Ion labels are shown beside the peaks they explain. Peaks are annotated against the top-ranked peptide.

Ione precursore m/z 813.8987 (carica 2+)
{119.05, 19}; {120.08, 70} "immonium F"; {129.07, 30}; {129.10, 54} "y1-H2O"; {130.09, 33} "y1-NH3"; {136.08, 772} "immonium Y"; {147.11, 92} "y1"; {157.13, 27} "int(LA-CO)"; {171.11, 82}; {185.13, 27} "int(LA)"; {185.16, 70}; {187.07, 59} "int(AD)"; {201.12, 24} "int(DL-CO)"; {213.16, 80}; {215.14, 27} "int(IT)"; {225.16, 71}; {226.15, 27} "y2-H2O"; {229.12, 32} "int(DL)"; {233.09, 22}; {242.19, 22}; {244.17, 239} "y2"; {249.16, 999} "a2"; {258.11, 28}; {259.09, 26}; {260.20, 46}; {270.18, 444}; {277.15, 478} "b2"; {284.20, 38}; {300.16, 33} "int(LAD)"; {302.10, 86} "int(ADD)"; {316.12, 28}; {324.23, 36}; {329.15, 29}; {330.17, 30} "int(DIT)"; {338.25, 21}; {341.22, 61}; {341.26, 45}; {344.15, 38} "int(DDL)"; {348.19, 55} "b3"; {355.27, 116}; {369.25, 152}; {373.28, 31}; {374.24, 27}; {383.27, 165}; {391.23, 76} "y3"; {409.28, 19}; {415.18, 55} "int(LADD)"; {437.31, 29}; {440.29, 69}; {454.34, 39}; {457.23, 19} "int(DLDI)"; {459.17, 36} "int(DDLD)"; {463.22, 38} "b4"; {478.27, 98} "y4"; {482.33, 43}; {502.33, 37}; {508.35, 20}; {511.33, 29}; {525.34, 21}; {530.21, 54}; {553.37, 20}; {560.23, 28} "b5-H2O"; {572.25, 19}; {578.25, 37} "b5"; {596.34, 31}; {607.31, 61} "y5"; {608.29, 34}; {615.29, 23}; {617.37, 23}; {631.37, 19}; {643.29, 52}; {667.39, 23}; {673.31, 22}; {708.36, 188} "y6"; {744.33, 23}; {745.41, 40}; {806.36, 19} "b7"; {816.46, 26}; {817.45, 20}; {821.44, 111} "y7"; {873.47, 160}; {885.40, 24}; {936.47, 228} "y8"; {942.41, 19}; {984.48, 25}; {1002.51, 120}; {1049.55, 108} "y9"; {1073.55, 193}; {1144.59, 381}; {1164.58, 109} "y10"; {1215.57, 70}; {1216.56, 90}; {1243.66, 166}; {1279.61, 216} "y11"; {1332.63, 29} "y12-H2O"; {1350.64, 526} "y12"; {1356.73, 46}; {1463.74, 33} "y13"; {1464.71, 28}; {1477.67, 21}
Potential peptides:
  YLADDLDITESFPK, probability 0.99
Mods: none; Error: +0.2 ppm; Bonds covered: 13 of 13; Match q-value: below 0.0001; Species: Photorhabdus laumondii
Probable co-eluting peptide: IGVLVAAEGANEELIK (2+), giving b2 171.11, y2 260.20, b3 270.18, y3 373.28, b4 383.27, b5 482.33, y4 502.33, b6 553.37, y5 631.37, y6 745.41, y7 816.46, y8 873.47, y9 1002.51, y10 1073.55, y11 1144.59, y12 1243.66, y13 1356.73

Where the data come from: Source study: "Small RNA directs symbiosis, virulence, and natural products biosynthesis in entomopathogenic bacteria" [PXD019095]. Sample organism: Photorhabdus laumondii. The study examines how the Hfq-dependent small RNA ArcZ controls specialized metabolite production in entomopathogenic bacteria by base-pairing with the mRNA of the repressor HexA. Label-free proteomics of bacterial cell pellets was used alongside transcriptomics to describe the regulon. The protease here was trypsin. The instrument was Q Exactive.